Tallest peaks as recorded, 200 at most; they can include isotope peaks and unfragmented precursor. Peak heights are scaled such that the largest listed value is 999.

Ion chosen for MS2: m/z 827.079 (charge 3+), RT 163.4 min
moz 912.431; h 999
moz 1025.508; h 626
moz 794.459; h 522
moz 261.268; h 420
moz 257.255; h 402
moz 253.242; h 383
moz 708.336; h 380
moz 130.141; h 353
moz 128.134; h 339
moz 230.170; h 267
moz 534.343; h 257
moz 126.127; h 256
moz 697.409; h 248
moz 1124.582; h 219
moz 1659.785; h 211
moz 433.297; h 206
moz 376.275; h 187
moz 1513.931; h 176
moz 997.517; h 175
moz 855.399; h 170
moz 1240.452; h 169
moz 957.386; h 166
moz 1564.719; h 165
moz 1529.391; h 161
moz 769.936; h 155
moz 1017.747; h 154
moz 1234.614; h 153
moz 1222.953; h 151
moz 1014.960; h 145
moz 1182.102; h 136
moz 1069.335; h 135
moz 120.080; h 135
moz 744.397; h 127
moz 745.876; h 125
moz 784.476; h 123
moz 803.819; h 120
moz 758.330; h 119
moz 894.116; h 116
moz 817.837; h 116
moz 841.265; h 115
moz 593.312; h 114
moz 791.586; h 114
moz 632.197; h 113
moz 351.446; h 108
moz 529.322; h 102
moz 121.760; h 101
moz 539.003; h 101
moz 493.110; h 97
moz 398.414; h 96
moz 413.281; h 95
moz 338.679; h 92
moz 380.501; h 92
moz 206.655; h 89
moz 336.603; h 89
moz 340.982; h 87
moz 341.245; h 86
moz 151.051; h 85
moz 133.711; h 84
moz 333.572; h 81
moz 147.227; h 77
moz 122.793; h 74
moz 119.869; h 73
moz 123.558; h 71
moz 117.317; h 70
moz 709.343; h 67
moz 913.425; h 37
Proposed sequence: (tmt)-YAEDFGLVAESC(cam)NPYTGK(tmt) (0.99)
PTMs: a TMT 6/10/11-plex tag on the N-terminus, carbamidomethylation on C12 and a TMT 6/10/11-plex tag on K18
Formula: C105[13C]8H169N23[15N]2O35S
Theoretical neutral mass: 2478.2143 Da
Intensity explained: 46%
Bonds covered: 11 of 17
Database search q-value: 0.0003
From protein: Dipeptidyl peptidase 1 (MGAL_10B025597, A0A8B6HD04)
Observed mass: 2478.215 Da
Explained peaks: 376.275 = y1, 433.297 = y2, 534.343 = y3, 697.409 = y4, 794.459 = y5, 593.312 = b3, 708.336 = b4, 855.399 = b5, 912.431 = b6, 1025.508 = b7, 1124.582 = b8, 997.517 = a7, 120.080 = imm(F), 230.170 = tag ion, 126.127 = reporter, 128.134 = reporter, 130.141 = reporter, 709.343 = b4 13C

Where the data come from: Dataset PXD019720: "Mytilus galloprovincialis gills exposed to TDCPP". Source species: Mytilus galloprovincialis. Conditions of this sample: run type: fraction series; material: gills; mixed conditions: control, solvent control (acetone) and TDCPP 10 µg/L at 7 and 28 days; extract: high pH reversed-phase peptide fraction; fraction: fraction 4. Cleaved with trypsin. Measured on LTQ Orbitrap Elite.